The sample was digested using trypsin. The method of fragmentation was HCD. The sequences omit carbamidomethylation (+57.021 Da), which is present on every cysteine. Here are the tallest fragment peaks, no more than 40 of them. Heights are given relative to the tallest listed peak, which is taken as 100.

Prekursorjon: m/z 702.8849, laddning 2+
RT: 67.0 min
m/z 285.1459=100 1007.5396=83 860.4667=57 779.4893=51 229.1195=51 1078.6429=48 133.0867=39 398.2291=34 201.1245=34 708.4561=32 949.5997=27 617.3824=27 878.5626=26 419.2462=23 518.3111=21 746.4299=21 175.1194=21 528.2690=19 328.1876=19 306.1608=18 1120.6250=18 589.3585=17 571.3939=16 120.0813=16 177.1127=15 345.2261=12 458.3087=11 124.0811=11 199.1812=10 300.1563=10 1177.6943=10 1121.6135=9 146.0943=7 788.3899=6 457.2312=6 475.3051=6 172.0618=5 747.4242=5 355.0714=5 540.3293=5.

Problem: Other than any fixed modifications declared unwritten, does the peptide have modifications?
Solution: Yes, namely acetylation on the N-terminus.

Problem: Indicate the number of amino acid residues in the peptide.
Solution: The peptide is 11 residues long.

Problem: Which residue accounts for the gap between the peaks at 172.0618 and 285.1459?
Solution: A residue mass of 113.0841, that of leucine or isoleucine (L/I), matches the observed gap of 113.0841.

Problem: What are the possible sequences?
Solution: [Acetyl]-ELLFNEVVIMR
Estimated confidence: 99%

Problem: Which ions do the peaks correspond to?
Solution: 285.1459 b(2); 1007.5396 y(8); 860.4667 y(7); 229.1195 internal-EV; 398.2291 b(3); 201.1245 internal-EV-CO; 617.3824 y(5); 419.2462 y(3); 518.3111 y(4); 746.4299 y(6); 175.1194 y(1); 328.1876 internal-EVV; 306.1608 y(2); 1120.6250 y(9); 120.0813 imm F; 788.3899 b(6); 172.0618 b(1)

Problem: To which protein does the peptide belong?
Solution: Serine/threonine-protein kinase PAK 4 (PAK4, O96013), residues 361 to 371; it is shared, with other genes numbering 2.

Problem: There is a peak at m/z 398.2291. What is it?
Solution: m/z 398.2291, ion b(3), the first 3 residues (ELL), charge 1+.

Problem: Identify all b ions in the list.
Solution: b1, b2, b3 and b6.

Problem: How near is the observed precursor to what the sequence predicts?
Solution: The calculated m/z is 702.8814, so the error is +5.0 ppm.